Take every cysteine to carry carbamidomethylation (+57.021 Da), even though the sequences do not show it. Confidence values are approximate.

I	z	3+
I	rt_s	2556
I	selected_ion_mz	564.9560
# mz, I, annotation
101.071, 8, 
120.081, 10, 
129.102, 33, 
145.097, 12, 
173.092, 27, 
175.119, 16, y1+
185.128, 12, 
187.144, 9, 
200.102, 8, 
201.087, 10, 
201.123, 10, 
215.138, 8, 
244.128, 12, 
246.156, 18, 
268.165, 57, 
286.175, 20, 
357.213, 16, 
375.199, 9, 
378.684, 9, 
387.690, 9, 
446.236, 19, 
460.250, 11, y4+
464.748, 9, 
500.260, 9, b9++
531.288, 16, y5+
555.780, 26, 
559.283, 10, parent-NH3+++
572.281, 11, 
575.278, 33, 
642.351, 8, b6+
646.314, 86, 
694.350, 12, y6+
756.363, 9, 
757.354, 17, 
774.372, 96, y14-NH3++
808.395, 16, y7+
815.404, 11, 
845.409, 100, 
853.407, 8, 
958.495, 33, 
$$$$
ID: KGEDIVN[Deamidated]KNYAAVDR - likely

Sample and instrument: Cleaved with trypsin. Mass spectrometer: Orbitrap Exploris 480. Fragmentation method: HCD.